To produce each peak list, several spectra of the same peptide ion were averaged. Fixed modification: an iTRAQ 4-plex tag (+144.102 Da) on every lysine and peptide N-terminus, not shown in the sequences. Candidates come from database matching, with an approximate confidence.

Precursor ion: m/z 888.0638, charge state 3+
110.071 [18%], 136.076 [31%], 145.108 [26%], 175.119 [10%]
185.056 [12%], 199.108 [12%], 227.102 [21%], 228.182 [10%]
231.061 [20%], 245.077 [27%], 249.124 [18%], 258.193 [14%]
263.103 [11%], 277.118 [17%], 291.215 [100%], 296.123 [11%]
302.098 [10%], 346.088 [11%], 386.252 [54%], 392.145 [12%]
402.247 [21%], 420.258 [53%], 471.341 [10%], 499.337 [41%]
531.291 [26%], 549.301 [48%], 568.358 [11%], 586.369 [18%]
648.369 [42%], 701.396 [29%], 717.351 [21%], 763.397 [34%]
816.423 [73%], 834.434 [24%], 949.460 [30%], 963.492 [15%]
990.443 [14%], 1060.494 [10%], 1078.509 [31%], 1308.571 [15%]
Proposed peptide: IQLSDDFDDDEFEDADVEEK (prob. 99%)
Modified residues: only the fixed ones | Elemental formula: C108[13C]6H168N24[15N]2O47 | Monoisotopic mass: 2661.1697 Da | Explained intensity: 83% | Cleavages seen: 16 of 19 | Residues whose order the peaks leave open: E11-E13
Identified fragments:
145.108 → cleaved tag
231.061 → int. DD
245.077 → int. DE
249.124 → int. EF-CO
258.193 → b1
263.103 → int. DF
277.118 → int. EF
291.215 → y1
302.098 → int. DAD
346.088 → int. DDD
386.252 → b2
392.145 → int. DEF
402.247 → y2-H2O
420.258 → y2
471.341 → a3
499.337 → b3
531.291 → y3-H2O
549.301 → y3
568.358 → b4-H2O
586.369 → b4
648.369 → y4
701.396 → b5
763.397 → y5
816.423 → b6
834.434 → y6
949.460 → y7
963.492 → b7
1078.509 → b8
1308.571 → b10

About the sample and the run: In terms of species, the sample is from Plasmodium falciparum. Fragmentation used: HCD.